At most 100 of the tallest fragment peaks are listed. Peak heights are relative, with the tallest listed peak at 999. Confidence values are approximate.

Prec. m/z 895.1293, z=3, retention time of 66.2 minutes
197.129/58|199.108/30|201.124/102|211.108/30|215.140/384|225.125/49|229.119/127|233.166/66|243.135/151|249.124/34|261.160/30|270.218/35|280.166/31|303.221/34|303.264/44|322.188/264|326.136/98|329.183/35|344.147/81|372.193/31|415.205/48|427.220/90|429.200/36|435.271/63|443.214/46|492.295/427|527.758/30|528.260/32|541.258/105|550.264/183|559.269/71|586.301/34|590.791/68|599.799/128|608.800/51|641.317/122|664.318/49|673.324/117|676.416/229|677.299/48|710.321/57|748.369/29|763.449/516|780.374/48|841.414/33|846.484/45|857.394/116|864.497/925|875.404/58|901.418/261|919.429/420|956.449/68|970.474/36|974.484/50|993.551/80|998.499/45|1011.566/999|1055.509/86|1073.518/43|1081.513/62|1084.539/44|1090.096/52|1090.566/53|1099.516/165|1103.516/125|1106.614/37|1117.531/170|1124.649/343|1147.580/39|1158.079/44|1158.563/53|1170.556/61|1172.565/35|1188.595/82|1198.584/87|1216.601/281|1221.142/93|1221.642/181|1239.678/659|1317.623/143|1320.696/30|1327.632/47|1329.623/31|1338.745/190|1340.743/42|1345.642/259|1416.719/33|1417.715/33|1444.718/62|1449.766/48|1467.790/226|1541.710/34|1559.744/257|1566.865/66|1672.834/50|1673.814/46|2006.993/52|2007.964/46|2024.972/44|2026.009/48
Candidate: EIFDSRGNPTVEVDLFTSK(prop)GLFR
Confidence: 90%
PTMs: propionylation on K19
Elemental formula: C121H187N31O38
Theoretical neutral mass: 2682.3653 Da
Error: +0.3 ppm
Bond coverage: 15 of 22
From protein: Alpha-enolase (ENO1, P06733)
Protein positions: 10-32
Order taken from the database: E1-I2, F3-R6, G7-N8, P9-T10, F22-R23
Explained peaks: y2 = 322.19 | y3 = 435.27 | y4 = 492.30 | y5 = 676.42 | y6 = 763.45 | y7 = 864.50 | y8 = 1011.57 | y9 = 1124.65 | y10 = 1239.68 | y11 = 1338.75 | y12 = 1467.79 | y13 = 1566.87 | b2 = 243.14 | b6 = 748.37 | b8 = 919.43 | b10 = 1117.53 | b10^2 = 559.27 | b11 = 1216.60 | b11^2 = 608.80 | b12 = 1345.64 | b12^2 = 673.32 | b13 = 1444.72 | b14 = 1559.74 | b14^2 = 780.37 | b15 = 1672.83 | b18 = 2007.96 | y7-18 = 846.48 | y8-18 = 993.55 | y12-18 = 1449.77 | b2-18 = 225.13 | b3-18 = 372.19 | b8-18 = 901.42 | b10-18 = 1099.52 | b10-18^2 = 550.26 | b11-18 = 1198.58 | b11-18^2 = 599.80 | b12-18 = 1327.63 | b12-18^2 = 664.32 | a2 = 215.14 | a13 = 1416.72 | int PT = 199.11 | int TV = 201.12 | int VE-18 = 211.11 | int VE = 229.12 | int IF-28 = 233.17 | int FT = 249.12 | int IF = 261.16 | int EVD-18 = 326.14 | int SK(prop)G = 329.18 | int EVD = 344.15 | int SRGN = 415.21 | int PTVE = 427.22 | int VEVD = 443.21 | int PTVEVD = 641.32 | a13+i = 1417.72

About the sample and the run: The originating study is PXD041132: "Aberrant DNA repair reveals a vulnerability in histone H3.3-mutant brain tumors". The sample was prepared from Homo sapiens. Conditions of this sample: strain: U2OS; material: cells (histone gel bands from total extract). The protease used was trypsin. Data were collected with HCD fragmentation on Q Exactive HF.